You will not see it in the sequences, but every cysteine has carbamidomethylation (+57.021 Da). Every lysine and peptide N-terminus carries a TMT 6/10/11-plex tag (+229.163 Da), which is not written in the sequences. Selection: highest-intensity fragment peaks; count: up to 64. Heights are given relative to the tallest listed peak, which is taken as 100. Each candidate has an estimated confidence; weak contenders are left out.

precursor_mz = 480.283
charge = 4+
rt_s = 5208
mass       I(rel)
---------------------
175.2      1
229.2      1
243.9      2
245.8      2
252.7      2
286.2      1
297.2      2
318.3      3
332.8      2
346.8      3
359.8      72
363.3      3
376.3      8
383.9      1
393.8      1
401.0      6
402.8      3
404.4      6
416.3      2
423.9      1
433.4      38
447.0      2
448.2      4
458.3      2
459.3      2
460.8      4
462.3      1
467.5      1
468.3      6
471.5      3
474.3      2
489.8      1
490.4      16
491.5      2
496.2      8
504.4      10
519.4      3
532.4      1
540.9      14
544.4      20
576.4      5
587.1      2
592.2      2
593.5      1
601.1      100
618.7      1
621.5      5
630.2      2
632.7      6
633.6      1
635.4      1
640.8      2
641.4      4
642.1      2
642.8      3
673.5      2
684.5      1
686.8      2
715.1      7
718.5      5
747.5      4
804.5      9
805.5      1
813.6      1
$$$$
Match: HAGHTLLQIPMGGK
Estimated probability: 0.99
Next best: -
Modified residues: only the fixed ones | Molecular formula: C80[13C]8H146N22[15N]2O21S | Calculated monoisotopic mass: 1917.1024 Da | Matched intensity: 63% | Protein: Nitric oxide-associated protein 1 (NOA1, Q8NC60) | Position in protein: 581-594 | Observed mass: 1917.103 Da | Residues the ladder does not order: H1-Q8
Identified fragments:
* 245.8 = y3++
* 359.8 = y5++
* 376.3 = y1
* 433.4 = y2
* 490.4 = y3
* 491.5 = y3 isotope
* 544.4 = b8++
* 601.1 = b9++
* 621.5 = y4
* 715.1 = b11++
* 718.5 = y5

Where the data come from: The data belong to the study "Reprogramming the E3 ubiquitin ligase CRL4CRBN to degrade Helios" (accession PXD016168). The sample material stems from Homo sapiens. Cleavage enzyme: trypsin. The measurements used Orbitrap Fusion Lumos as the mass spectrometer and CID for fragmentation. Fragment tolerance: 0.5 m/z.